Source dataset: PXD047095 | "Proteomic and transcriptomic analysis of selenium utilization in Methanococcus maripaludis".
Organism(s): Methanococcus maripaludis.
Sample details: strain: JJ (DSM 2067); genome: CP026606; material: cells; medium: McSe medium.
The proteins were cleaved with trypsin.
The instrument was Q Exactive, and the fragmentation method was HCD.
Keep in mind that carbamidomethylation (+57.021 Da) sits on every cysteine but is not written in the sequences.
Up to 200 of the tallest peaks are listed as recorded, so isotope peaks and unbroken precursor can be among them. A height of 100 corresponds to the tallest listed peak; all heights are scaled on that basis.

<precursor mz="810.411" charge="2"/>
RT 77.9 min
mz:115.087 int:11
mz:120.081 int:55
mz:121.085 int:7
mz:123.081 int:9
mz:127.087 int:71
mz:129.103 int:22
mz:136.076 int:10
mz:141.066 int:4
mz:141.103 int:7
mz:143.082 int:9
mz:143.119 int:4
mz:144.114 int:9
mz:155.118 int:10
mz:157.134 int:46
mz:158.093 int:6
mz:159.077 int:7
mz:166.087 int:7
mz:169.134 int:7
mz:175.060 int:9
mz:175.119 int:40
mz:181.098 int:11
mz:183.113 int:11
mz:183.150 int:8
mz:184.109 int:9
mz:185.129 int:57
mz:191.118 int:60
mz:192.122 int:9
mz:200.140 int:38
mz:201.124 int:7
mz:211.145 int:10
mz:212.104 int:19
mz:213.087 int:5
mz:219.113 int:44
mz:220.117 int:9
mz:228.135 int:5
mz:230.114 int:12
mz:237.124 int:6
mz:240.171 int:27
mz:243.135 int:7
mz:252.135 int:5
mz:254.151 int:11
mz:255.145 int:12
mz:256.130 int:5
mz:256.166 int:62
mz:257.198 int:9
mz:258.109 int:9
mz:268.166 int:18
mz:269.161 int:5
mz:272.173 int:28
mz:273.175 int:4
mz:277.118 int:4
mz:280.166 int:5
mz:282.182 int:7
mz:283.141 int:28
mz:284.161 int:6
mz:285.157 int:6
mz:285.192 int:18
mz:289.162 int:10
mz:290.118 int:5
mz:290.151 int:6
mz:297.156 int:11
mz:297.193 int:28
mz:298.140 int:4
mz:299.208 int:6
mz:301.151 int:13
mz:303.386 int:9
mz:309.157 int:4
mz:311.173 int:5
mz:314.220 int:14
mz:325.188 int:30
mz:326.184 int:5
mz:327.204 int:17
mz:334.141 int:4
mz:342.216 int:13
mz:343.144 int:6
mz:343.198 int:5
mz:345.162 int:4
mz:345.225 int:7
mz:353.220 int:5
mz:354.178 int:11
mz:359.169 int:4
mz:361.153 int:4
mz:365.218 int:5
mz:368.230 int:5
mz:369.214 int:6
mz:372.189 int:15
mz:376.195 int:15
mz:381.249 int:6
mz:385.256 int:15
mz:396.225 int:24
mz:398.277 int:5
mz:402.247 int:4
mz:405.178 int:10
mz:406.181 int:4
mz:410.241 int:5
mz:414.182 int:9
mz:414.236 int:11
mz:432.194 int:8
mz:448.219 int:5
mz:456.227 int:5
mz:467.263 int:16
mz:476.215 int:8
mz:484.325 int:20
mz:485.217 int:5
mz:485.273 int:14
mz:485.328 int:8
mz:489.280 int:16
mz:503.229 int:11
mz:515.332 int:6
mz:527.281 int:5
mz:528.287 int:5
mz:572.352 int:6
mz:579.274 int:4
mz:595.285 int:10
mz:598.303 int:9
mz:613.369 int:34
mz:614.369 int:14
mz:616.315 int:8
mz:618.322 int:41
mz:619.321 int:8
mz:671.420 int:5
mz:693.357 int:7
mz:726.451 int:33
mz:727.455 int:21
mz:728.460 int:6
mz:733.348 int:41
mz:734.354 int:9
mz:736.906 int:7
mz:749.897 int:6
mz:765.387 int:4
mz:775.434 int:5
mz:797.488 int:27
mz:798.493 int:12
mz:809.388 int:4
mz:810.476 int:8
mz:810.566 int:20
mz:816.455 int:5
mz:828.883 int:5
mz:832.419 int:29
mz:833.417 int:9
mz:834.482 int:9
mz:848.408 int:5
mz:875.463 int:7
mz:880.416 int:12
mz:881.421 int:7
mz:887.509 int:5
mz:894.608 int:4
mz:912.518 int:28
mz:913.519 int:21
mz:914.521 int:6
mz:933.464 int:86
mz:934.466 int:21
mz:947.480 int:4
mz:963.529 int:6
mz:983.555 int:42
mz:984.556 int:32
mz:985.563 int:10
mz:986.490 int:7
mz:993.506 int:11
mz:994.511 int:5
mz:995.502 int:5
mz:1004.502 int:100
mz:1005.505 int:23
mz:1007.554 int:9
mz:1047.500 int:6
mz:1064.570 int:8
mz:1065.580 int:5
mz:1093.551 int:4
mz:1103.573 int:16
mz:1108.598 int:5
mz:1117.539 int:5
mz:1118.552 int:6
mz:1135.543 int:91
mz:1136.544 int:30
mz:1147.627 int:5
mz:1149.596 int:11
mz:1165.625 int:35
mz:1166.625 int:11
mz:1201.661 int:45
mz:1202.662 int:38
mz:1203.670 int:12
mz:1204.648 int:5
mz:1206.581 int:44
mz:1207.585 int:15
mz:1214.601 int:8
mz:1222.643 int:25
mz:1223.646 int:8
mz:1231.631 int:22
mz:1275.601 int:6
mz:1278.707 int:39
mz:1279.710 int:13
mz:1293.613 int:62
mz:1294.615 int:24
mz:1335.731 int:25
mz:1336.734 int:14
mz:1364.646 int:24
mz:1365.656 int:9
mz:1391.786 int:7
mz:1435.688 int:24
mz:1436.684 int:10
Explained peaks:
| m/z | ion |
|---|---|
| 1004.50 | y10 |
| 1135.54 | y11 |
| 933.46 | y9 |
| 256.17 | b3 |
| 1293.61 | y13 |
| 185.13 | b2 |
| 157.13 | a2 |
| 1206.58 | y12 |
| 733.35 | y7 |
| 618.32 | y6 |
| 175.12 | y1 |
| 1136.54 | y11 iso1 |
| 832.42 | y8 |
| 396.23 | b5-H2O |
| 1364.65 | y14 |
| 1294.62 | y13 iso1 |
| 1435.69 | y15 |
| 1005.51 | y10 iso1 |
| 934.47 | y9 iso1 |
| 212.10 | int AAS-H2O |
| 327.20 | b4 |
| 489.28 | y5 |
| 467.26 | b6-H2O |
| 1207.59 | y12 iso1 |
| 376.20 | y4 |
| 485.27 | b6 |
| 301.15 | int AASA |
| 230.11 | int AAS |
| 115.09 | int AA-CO |
| 414.24 | b5 |
| 183.11 | int TV-H2O |
| 289.16 | y3 |
| 1436.68 | y15 iso1 |
| 595.29 | y12-NH3 2+ |
| 143.08 | int AA |
| 1365.66 | y14 iso1 |
| 833.42 | y8 iso1 |
| 734.35 | y7 iso1 |
| 598.30 | b7-H2O |
| 619.32 | y6 iso1 |
| 616.32 | b7 |
| 159.08 | int AS |
| 986.49 | y10-H2O |
| 201.12 | int TV |
| 243.14 | int EL |
| 1275.60 | y13-H2O |
| 1118.55 | y11-H2O iso1 |
| 299.21 | a4 |
| 158.09 | y1-NH3 |
| 1117.54 | y11-H2O |
| 343.20 | int IAAS |
| 290.12 | int SAM |
| 359.17 | y4-NH3 |
| 141.07 | int AS-H2O |
| 361.15 | int ASAM |
Ranking:
1. AIAASAMATVDELSGGR, almost certain, 99%
Modified residues: none; Chemical formula: C66H114N20O25S; Calculated mass: 1618.7985 Da; Source protein: 5,10-methylenetetrahydromethanopterin reductase (mer, A0A7J9P8K4); Location: 71-87; Protein's organism: Methanococcus maripaludis; Observed mass: 1618.807 Da; Peptide ends: one end was not made by the enzyme